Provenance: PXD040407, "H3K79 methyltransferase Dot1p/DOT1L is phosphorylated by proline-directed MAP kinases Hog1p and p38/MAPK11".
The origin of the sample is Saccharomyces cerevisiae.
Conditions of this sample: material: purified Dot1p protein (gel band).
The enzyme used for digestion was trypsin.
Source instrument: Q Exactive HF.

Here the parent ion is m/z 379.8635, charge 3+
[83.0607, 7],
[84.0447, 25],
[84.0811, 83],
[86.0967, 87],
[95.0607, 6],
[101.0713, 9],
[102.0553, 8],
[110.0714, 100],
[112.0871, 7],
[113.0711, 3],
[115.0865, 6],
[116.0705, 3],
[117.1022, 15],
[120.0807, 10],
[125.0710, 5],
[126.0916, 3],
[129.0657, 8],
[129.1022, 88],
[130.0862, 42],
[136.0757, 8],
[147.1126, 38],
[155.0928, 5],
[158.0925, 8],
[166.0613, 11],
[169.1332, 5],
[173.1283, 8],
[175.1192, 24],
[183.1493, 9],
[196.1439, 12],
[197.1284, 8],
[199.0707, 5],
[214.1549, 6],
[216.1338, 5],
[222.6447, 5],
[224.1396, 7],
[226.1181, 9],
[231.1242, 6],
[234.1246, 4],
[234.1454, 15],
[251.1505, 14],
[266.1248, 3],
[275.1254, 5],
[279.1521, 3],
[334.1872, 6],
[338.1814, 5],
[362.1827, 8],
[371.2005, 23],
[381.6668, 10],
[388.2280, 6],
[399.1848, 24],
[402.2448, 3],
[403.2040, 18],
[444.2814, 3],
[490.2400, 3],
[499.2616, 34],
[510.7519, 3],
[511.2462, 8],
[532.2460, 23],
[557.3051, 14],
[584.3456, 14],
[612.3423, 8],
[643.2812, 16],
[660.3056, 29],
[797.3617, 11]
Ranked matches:
#1 VQIHQEGNGR | 99%
Molecular formula: C46H76N18O16
Theoretical neutral mass: 1136.5687 Da
Precursor error: +0.0 ppm
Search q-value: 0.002
From protein: CCR4-Not complex 3'-5'-exoribonuclease subunit Ccr4 (CCR4, P31384)
Precursor neutral mass: 1136.569 Da
Residues whose order the peaks leave open: V1-I3, G7-G9
Annotated peaks: 84.0447: imm E-H2O; 86.0967: imm L/I; 101.0713: imm Q; 102.0553: imm E; 110.0714: imm H; 112.0871: imm R-NH3; 158.0925: y1-NH3; 175.1192: y1; 399.1848: y7^2; 403.2040: y4; 510.7519: y9-H2O^2; 511.2462: y9-NH3^2; 532.2460: y5; 643.2812: y6-NH3; 660.3056: y6; 797.3617: y7